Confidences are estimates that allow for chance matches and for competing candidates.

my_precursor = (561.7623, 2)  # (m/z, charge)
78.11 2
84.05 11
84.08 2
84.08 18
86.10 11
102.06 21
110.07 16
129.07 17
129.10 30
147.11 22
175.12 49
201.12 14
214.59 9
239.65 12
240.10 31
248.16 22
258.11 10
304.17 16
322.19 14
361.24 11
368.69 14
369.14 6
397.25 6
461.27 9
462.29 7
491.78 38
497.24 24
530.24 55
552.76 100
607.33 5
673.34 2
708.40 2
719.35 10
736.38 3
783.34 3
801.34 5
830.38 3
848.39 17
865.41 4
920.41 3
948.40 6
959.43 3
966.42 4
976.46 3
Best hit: EQEEERFR (prob. 0.99)
Modifications: none
Chemical formula: C46H71N15O18
Error: -0.1 ppm
Explained intensity: 54%
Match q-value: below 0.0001
Protein's organism: Mus musculus
Measured neutral mass: 1121.510 Da
Fragment assignments: prec-H2O(2+) at 552.76, y1 at 175.12, b2-H2O at 240.10, y7(2+) at 497.24, a1 at 102.06, y6-NH3 at 848.39, y4(2+) at 304.17, y5(2+) at 368.69, y2 at 322.19, imm. E-H2O at 84.05, y5-NH3 at 719.35, b2 at 258.11, y3-NH3 at 461.27, b3-H2O at 369.14, b7 at 948.40, b6 at 801.34, y4 at 607.33, y6 at 865.41, a7 at 920.41, y7-NH3 at 976.46, y5 at 736.38

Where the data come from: The analysed material came from Mus musculus. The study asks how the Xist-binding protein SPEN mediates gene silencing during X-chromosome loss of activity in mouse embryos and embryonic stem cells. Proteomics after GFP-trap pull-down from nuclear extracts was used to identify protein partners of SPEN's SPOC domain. enzyme=trypsin. Measured on Q Exactive HF-X (HCD).